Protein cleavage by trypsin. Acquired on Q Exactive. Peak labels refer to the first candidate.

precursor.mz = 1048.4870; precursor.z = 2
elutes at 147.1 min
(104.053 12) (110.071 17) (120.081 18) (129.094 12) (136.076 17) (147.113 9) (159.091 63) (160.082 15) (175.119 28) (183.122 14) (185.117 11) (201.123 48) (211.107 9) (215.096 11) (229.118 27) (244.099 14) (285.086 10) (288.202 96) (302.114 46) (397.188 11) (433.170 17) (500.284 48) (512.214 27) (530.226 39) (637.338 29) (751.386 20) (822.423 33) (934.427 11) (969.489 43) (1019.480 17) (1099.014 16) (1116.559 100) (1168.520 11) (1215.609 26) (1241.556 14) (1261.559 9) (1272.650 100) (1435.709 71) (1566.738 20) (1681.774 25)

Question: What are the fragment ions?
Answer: immonium M = 104.053; immonium H = 110.071; immonium F = 120.081; immonium Y = 136.076; immonium W = 159.091; y1 = 175.119; a2 = 201.123; b2-H2O = 211.107; b2 = 229.118; y2 = 288.202; int WD = 302.114; b3-H2O = 397.188; y4 = 500.284; b4-H2O = 512.214; b4 = 530.226; y5 = 637.338; y6 = 751.386; y7 = 822.423; y15++ = 934.427; y8 = 969.489; y9 = 1116.559; y10 = 1215.609; y11 = 1272.650; y12 = 1435.709; y13 = 1566.738; y14 = 1681.774

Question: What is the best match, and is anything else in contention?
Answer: EVWDMYGVFFANHPDLR - 0.99

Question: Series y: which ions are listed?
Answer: y1, y2, y4, y5, y6, y7, y8, y9, y10, y11, y12, y13, y14 and y15.

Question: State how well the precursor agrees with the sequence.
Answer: The deviation from the calculated m/z of 1048.4884 is -1.3 ppm.

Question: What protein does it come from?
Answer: NADH dehydrogenase [ubiquinone] iron-sulfur protein 3, mitochondrial (NDUFS3, A0A8V1A222), residues 190 to 206.

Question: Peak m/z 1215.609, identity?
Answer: The ion at m/z 1215.609 is y10, corresponding to the last 10 residues (VFFANHPDLR), charge 1+.